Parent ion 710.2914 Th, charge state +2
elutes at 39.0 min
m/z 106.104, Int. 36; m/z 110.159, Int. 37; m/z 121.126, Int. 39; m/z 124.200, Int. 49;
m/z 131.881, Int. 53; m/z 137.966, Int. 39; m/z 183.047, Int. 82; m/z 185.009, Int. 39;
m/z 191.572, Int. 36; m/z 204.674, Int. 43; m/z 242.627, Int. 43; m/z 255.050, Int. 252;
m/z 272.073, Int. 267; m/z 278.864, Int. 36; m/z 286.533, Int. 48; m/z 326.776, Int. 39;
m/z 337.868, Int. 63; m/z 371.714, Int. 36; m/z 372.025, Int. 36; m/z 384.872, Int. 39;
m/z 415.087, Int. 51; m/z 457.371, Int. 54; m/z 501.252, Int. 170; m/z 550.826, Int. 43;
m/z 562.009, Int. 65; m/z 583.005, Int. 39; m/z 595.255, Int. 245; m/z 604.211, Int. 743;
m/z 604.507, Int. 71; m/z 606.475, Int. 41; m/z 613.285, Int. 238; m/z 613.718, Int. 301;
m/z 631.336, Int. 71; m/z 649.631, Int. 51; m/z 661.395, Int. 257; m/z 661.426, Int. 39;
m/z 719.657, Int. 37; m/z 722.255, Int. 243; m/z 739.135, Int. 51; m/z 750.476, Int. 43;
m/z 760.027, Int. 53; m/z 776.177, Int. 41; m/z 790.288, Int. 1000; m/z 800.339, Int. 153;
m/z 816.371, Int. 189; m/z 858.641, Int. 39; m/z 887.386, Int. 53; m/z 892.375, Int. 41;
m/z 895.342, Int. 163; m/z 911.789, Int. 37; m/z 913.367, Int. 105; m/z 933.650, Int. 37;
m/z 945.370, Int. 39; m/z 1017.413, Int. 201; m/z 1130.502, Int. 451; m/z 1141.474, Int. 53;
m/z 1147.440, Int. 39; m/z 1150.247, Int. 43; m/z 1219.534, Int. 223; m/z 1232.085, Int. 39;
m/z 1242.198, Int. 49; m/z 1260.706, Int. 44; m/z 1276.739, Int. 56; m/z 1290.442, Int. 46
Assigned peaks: 604.211 = y4, 790.288 = y5, 1017.413 = y7, 1130.502 = y8, 816.371 = b6, 272.073 = b2-H2O
Top candidate: EC[+57.0215]LNLWGY[+79.9663]ER, 90%
Molecular formula: C59H87N16O21PS
Calculated mass: 1418.5690 Da
Precursor mass error: -0.5 ppm
Intensity explained: 39%
Backbone bonds with an ion: 4 of 9
Order not fixed by the main ion series: E1-C2, N4-L5, G7-R10

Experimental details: Species: Homo sapiens. Sample details: strain: HEK293T; material: cell lysate; extract: TiO2 phosphopeptide enrichment. Proteolysis: trypsin.